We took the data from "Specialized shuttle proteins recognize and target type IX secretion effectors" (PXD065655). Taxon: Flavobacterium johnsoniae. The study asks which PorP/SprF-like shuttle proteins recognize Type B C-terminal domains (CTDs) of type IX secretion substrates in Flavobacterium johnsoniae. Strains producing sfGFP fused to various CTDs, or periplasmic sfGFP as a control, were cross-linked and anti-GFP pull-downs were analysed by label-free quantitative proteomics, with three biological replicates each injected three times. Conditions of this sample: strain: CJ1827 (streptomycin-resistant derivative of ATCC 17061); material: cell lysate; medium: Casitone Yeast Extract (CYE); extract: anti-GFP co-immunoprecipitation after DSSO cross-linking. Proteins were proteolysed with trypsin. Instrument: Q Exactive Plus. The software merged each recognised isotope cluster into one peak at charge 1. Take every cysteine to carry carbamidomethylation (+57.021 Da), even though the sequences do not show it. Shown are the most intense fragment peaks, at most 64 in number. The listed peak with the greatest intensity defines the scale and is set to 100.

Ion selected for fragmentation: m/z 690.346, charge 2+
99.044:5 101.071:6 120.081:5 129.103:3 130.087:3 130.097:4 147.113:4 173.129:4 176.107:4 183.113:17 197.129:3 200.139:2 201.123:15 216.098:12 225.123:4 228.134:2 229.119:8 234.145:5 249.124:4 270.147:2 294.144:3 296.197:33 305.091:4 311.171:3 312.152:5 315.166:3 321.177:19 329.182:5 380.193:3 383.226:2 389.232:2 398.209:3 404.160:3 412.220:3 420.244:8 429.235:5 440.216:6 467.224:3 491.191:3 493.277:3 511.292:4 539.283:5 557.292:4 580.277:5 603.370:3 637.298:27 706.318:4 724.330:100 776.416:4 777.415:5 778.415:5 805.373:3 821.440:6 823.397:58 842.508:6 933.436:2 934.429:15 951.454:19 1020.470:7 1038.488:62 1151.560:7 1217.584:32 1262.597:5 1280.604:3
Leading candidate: (fo)-VTISQVSGCVSSK (about even, 50%); else VT(fo)ISQVSGCVSSK (less likely, 30%); else VTIS(fo)QVSGCVSSK (less likely, 5%)
Fragment ions (top candidate):
101.071,Imm-Q
129.103,y1-H2O
130.087,y1-NH3
147.113,y1
200.139,int. QV-CO
201.123,a2
216.098,int. SQ
228.134,int. QV
229.119,b2
234.145,y2
305.091,int. SGC
311.171,int. ISQ-H2O
315.166,int. SQV
321.177,y3
329.182,int. ISQ
404.160,int. VSGC
420.244,y4
429.235,b4
467.224,y9-H2O++
539.283,b5-H2O
557.292,b5
580.277,y5
637.298,y6
706.318,y7-H2O
724.330,y7
823.397,y8
934.429,y9-NH3
951.454,y9
1020.470,y10-H2O
1038.488,y10